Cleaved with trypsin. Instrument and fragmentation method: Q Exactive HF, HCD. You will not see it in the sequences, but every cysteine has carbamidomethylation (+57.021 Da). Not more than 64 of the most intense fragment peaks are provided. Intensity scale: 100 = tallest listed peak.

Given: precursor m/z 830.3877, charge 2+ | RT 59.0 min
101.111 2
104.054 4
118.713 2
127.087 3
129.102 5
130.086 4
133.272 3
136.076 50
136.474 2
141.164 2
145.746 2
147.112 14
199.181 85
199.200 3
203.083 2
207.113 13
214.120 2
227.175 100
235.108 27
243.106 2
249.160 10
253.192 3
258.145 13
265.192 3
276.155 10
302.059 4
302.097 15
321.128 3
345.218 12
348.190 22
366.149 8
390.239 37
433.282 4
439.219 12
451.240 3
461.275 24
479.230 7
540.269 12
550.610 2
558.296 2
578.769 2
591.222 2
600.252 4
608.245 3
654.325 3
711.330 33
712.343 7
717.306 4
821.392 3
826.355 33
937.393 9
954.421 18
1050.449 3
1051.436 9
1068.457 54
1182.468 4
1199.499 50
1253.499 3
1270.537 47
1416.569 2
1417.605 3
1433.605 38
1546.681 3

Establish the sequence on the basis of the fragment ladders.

Precursor (2+) at m/z 830.3877: neutral mass 1658.761 Da.

Stepping through the y ions from the C-terminus, beginning from water plus a proton (19.018):
y1 147.112: +128.094 = K
y2 276.155: +129.043 = E
y3 439.219: +163.064 = Y
y4 540.269: +101.050 = T
y6 711.330: +171.061 = a gap that could be G + N
y7 826.355: +115.025 = D
y8 954.421: +128.066 = Q
y9 1068.457: +114.036 = N
y10 1199.499: +131.042 = M
y11 1270.537: +71.038 = A
y12 1433.605: +163.068 = Y
y13 1546.681: +113.076 = L/I
MH+ minus the last y ion: 113.09 = L/I

b series, reading in from the N-terminus, initial value a proton (1.007):
b2 227.175: +226.168 = tentatively L/I + L/I
b3 390.239: +163.064 = Y
b4 461.275: +71.036 = A

These singly charged ions give only part of the sequence: LLYAMNQD[171.061 Da]TYEK. Read L as L or I.

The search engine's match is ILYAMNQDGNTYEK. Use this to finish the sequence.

171.061 Da is GN, whose residues add up to 171.064.
Peptide mass: 1658.761 Da (calculated).

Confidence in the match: near certain, 99%
Peaks accounted for: [(227.18, "b(2)"), (199.18, "a(2)"), (1068.46, "y(9)"), (1199.50, "y(10)"), (136.08, "imm. Y"), (1270.54, "y(11)"), (1433.61, "y(12)"), (390.24, "b(3)"), (711.33, "y(6)"), (826.36, "y(7)"), (235.11, "internal-YA"), (461.28, "b(4)"), (348.19, "internal-LYA"), (954.42, "y(8)"), (147.11, "y(1)"), (258.15, "y(2)-H2O"), (207.11, "internal-YA-CO"), (540.27, "y(4)"), (439.22, "y(3)"), (276.16, "y(2)"), (1051.44, "y(9)-NH3"), (937.39, "y(8)-NH3"), (366.15, "internal-YAM"), (479.23, "internal-LYAM"), (129.10, "y(1)-H2O"), (600.25, "y(10)++"), (433.28, "a(4)"), (104.05, "imm. M"), (1182.47, "y(10)-NH3"), (717.31, "y(12)++"), (130.09, "y(1)-NH3"), (1253.50, "y(11)-NH3"), (1050.45, "y(9)-H2O"), (1546.68, "y(13)"), (1416.57, "y(12)-NH3"), (243.11, "internal-NQ"), (203.08, "internal-AM")]